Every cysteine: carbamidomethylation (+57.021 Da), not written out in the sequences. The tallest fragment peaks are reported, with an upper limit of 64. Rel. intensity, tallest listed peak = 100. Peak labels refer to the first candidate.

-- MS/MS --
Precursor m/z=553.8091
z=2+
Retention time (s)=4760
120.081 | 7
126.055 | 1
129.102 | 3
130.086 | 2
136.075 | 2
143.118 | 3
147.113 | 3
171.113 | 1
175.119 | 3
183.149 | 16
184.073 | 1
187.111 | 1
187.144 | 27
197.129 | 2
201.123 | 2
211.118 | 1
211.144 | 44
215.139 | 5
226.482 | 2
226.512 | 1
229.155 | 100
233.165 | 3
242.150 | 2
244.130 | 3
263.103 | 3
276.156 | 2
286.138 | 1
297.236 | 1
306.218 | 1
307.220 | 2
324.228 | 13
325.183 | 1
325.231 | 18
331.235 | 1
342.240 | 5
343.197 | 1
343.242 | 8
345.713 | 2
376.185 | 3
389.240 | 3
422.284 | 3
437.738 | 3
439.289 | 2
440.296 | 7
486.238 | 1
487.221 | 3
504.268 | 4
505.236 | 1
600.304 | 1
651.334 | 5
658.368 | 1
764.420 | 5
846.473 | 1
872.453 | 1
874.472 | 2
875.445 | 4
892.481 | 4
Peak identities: [(187.144, "a2"), (120.081, "imm F"), (651.334, "y5"), (764.420, "y6"), (215.139, "b2"), (892.481, "y7"), (875.445, "y7-NH3"), (504.268, "y4"), (389.240, "y3"), (147.113, "y1"), (376.185, "internal IFD"), (129.102, "y1-H2O"), (437.738, "y7-H2O++"), (197.129, "b2-H2O"), (276.156, "y2"), (874.472, "y7-H2O"), (130.086, "y1-NH3"), (343.197, "b3"), (325.183, "b3-H2O")]
Rank 1: TLQIFDLEK (confidence 0.99)
Mods: none
Chemical formula: C51H83N11O16
Theoretical neutral mass: 1105.6019 Da
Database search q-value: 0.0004
Observed mass: 1105.604 Da
Residues whose order the peaks leave open: T1-L2

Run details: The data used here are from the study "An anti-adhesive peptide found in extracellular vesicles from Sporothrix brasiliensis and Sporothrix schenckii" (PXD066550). The sample was taken from Sporothrix sp. Extracellular vesicles were isolated from two sporotrichosis agents, Sporothrix brasiliensis and Sporothrix schenckii, grown on solid medium, and their protein cargo was characterised by label-free proteomics to find shared and species-specific components. Three biological replicates per species were run, mostly in technical duplicate. Peptides were produced with trypsin as the protease. Instrument and fragmentation method: Orbitrap Exploris 480, HCD.